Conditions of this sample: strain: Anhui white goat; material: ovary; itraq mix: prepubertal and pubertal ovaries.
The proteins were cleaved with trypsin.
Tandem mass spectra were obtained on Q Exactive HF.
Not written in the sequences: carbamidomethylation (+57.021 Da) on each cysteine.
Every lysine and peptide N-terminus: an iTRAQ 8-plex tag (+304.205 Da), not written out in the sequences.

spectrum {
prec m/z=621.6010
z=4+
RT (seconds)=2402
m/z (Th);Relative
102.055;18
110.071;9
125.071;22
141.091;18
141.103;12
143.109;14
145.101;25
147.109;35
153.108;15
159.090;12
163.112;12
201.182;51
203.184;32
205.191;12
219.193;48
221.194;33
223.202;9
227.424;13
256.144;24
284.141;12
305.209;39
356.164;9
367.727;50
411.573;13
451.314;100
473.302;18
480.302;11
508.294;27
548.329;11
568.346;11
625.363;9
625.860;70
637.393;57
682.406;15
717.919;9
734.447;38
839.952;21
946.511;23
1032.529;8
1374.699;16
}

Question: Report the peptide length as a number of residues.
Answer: Peptide length = 14 residues.

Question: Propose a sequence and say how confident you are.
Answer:
1) PATEKDLAEDAPWK: 99%

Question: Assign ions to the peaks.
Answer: [(102.055, "Imm-E"), (159.090, "Imm-W"), (305.209, "tag ion"), (367.727, "y3^2+"), (451.314, "y1"), (473.302, "b2"), (548.329, "int. KD"), (568.346, "b5^2+"), (625.860, "b6^2+"), (637.393, "y2"), (682.406, "b7^2+"), (717.919, "b8^2+"), (734.447, "y3"), (839.952, "b10^2+"), (946.511, "y11-H2O^2+"), (1032.529, "y6-NH3")]

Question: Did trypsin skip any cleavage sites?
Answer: Missed cleavage count: 1; located after K5.

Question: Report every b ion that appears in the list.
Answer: b2, b5, b6, b7, b8 and b10.